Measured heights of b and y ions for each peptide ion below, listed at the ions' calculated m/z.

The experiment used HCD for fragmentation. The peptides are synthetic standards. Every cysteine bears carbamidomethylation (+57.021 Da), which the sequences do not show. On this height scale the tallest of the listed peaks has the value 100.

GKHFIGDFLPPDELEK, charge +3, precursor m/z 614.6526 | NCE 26
147.113 2 y(1)+
186.124 1 b(2)+
365.685 1 y(6)++
378.195 4 b(7)++
389.239 1 y(3)+
414.211 81 y(7)++
451.730 19 b(8)++
470.251 1 b(4)+
470.753 2 y(8)++
508.272 35 b(9)++
518.282 1 y(4)+
556.798 3 b(10)++
583.335 4 b(5)+
633.309 1 y(5)+
640.357 2 b(6)+
730.362 23 y(6)+
755.383 5 b(7)+
827.415 100 y(7)+
902.452 21 b(8)+
940.499 2 y(8)+
1015.536 22 b(9)+
1087.567 1 y(9)+

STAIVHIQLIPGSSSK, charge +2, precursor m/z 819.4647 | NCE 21
147.113 3 y(1)+
234.145 3 y(2)+
260.124 6 b(3)+
321.177 4 y(3)+
373.208 14 b(4)+
465.230 2 y(5)+
472.277 11 b(5)+
562.283 100 y(6)+
583.830 20 y(11)++
609.336 17 b(6)+
633.364 17 y(12)++
675.367 14 y(7)+
689.906 8 y(13)++
722.420 26 b(7)+
725.425 8 y(14)++
788.451 9 y(8)+
850.478 9 b(8)+
916.510 25 y(9)+
963.562 16 b(9)+
1029.594 17 y(10)+
1076.646 67 b(10)+
1166.653 26 y(11)+
1265.721 9 y(12)+
1317.753 2 b(13)+
1404.785 2 b(14)+
1491.817 2 b(15)+

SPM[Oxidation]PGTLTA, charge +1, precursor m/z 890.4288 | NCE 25
559.309 100 y(6)+
587.249 14 b(6)+
700.333 37 b(7)+
706.344 21 y(7)+
801.381 18 b(8)+

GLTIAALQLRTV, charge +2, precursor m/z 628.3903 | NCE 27
118.086 2 y(1)+
171.113 21 b(2)+
219.134 28 y(2)+
272.160 81 b(3)+
365.235 2 y(6)++
375.235 38 y(3)+
385.245 17 b(4)+
400.753 1 y(7)++
436.272 3 y(8)++
456.282 16 b(5)+
488.319 44 y(4)+
492.814 7 y(9)++
519.327 3 b(10)++
527.319 14 b(6)+
543.338 4 y(10)++
569.851 1 b(11)++
616.378 48 y(5)+
640.403 6 b(7)+
729.462 47 y(6)+
768.461 2 b(8)+
800.499 72 y(7)+
871.536 100 y(8)+
881.545 2 b(9)+
984.620 17 y(9)+
1037.647 12 b(10)+
1085.668 9 y(10)+
1138.694 1 b(11)+

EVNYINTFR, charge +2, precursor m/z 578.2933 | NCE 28
175.119 17 y(1)+
229.118 16 b(2)+
322.187 12 y(2)+
343.161 14 b(3)+
423.235 26 y(3)+
506.225 6 b(4)+
537.278 100 y(4)+
650.362 85 y(5)+
813.425 36 y(6)+
927.468 99 y(7)+

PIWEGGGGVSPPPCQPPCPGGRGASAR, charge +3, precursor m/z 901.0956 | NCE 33
175.119 11 y(1)+
211.144 50 b(2)+
246.156 1 y(2)+
333.188 1 y(3)+
397.223 24 b(3)+
404.225 1 y(4)+
414.725 6 y(9)++
461.247 5 y(5)+
494.741 1 y(10)++
526.266 20 b(4)+
543.267 4 y(11)++
583.287 9 b(5)+
591.793 36 y(12)++
640.309 3 b(6)+
655.823 3 y(13)++
674.369 1 y(7)+
697.330 2 b(7)+
735.838 1 y(14)++
754.352 7 b(8)+
784.364 14 y(15)++
828.443 3 y(9)+
832.891 29 y(16)++
853.420 5 b(9)+
881.417 100 y(17)++
924.933 61 y(18)++
940.452 5 b(10)+
974.467 11 y(19)++
1002.978 13 y(20)++
1031.489 18 y(21)++
1037.505 1 b(11)+
1060.000 24 y(22)++
1085.527 1 y(11)+
1088.510 78 y(23)++
1153.032 39 y(24)++
1182.580 7 y(12)+
1228.565 1 b(25)++
1231.611 1 b(13)+
1246.071 44 y(25)++
1302.613 4 y(26)++
1310.638 1 y(13)+
1567.722 1 y(15)+

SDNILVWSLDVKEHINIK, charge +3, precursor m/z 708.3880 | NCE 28
147.113 14 y(1)+
203.066 9 b(2)+
260.197 4 y(2)+
317.109 27 b(3)+
374.240 4 y(3)+
430.193 19 b(4)+
490.798 2 y(8)++
543.277 10 b(5)+
604.854 4 y(10)++
624.383 3 y(5)+
648.370 19 y(11)++
741.409 59 y(12)++
753.425 3 y(6)+
790.943 65 y(13)++
847.485 100 y(14)++
904.027 16 y(15)++
915.457 3 b(8)+
932.484 8 b(16)++
961.049 13 y(16)++
1018.562 4 y(17)++

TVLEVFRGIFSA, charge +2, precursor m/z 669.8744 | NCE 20
177.087 59 y(2)+
201.123 82 b(2)+
314.207 27 b(3)+
324.155 85 y(3)+
437.239 2 y(4)+
443.250 29 b(4)+
448.753 2 y(8)++
451.758 2 b(8)++
494.261 8 y(5)+
508.300 14 b(9)++
542.318 20 b(5)+
569.816 59 y(10)++
581.835 29 b(10)++
619.351 1 y(11)++
625.351 28 b(11)++
650.362 15 y(6)+
689.387 5 b(6)+
797.430 56 y(7)+
845.488 23 b(7)+
896.499 39 y(8)+
902.509 7 b(8)+
1015.594 100 b(9)+
1025.542 45 y(9)+
1138.625 74 y(10)+
1162.662 45 b(10)+

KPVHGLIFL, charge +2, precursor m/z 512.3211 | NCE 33
132.102 39 y(1)+
226.155 4 b(2)+
260.156 4 b(5)++
279.170 82 y(2)+
316.698 29 b(6)++
325.223 7 b(3)+
373.240 28 b(7)++
392.254 1 y(3)+
446.774 15 b(8)++
462.282 10 b(4)+
519.304 11 b(5)+
632.388 74 b(6)+
699.419 4 y(6)+
745.472 100 b(7)+
892.540 19 b(8)+
895.540 2 y(8)+

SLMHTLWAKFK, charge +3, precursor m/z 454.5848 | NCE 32
147.113 73 y(1)+
201.123 66 b(2)+
294.181 100 y(2)+
340.200 10 y(5)++
422.276 32 y(3)+
469.223 15 b(4)+
493.313 78 y(4)+
515.795 59 y(8)++
570.270 18 b(5)+
581.315 57 y(9)++
637.858 15 y(10)++
679.393 61 y(5)+
683.354 17 b(6)+
792.477 27 y(6)+
893.524 78 y(7)+
1030.583 11 y(8)+

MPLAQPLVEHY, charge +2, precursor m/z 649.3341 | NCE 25
182.081 3 y(1)+
229.101 11 b(2)+
319.140 19 y(2)+
342.185 35 b(3)+
379.198 1 y(6)++
413.222 22 b(4)+
443.227 1 y(7)++
448.183 12 y(3)+
535.287 3 y(9)++
541.280 36 b(5)+
547.251 6 y(4)+
558.797 23 b(10)++
583.814 100 y(10)++
638.333 2 b(6)+
660.335 3 y(5)+
751.417 3 b(7)+
757.388 83 y(6)+
850.486 4 b(8)+
885.446 13 y(7)+
956.484 35 y(8)+
979.528 9 b(9)+
1069.568 22 y(9)+
1116.587 1 b(10)+
1166.620 13 y(10)+

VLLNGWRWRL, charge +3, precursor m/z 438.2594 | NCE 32
132.102 14 y(1)+
213.160 5 b(2)+
437.246 4 y(6)++
474.282 4 y(3)+
494.267 54 y(7)++
550.809 100 y(8)++
607.351 43 y(9)++
630.383 2 y(4)+

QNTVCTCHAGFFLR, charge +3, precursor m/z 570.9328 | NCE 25
175.119 2 y(1)+
243.109 4 b(2)+
288.203 1 y(2)+
344.156 1 b(3)+
424.232 5 y(7)++
435.271 2 y(3)+
443.225 1 b(4)+
504.248 7 y(8)++
554.771 22 y(9)++
582.340 2 y(4)+
634.787 100 y(10)++
639.361 10 y(5)+
684.321 23 y(11)++
710.398 8 y(6)+
734.845 25 y(12)++
791.866 8 y(13)++
847.457 3 y(7)+
1007.488 1 y(8)+

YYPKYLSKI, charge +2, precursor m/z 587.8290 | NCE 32
132.102 6 y(1)+
260.197 16 y(2)+
327.134 15 b(2)+
347.229 10 y(3)+
376.239 2 y(6)++
424.766 48 y(7)++
460.313 6 y(4)+
506.297 9 y(8)++
552.282 2 b(4)+
623.376 22 y(5)+
715.345 2 b(5)+
751.471 12 y(6)+
828.429 3 b(6)+
848.524 100 y(7)+
1011.587 3 y(8)+
1043.556 2 b(8)+